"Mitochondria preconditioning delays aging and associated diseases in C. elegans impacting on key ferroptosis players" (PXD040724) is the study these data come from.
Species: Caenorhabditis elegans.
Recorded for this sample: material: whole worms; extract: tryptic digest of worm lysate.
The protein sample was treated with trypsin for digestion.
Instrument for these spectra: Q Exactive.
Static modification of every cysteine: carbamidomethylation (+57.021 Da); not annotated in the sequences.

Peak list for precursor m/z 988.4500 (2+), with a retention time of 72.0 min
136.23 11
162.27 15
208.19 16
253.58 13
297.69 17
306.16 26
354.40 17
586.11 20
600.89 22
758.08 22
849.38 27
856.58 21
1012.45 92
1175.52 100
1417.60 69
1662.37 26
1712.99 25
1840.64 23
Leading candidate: KMADLNQYYTQNAEMR
Probability: 90%
Formula: C83H130N24O28S2; Share of listed intensity explained: 56%; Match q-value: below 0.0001; From protein: Proteasome subunit alpha type-6 (pas-1, O17586); Order taken from the database: K1-L5, N6-Q7, T10-E14, M15-R16
Ion assignments:
136.23 11 n/a
162.27 15 n/a
208.19 16 n/a
253.58 13 n/a
297.69 17 n/a
306.16 26 y2
354.40 17 n/a
586.11 20 n/a
600.89 22 n/a
758.08 22 n/a
849.38 27 y7
856.58 21 n/a
1012.45 92 y8
1175.52 100 y9
1417.60 69 y11
1662.37 26 n/a
1712.99 25 n/a
1840.64 23 n/a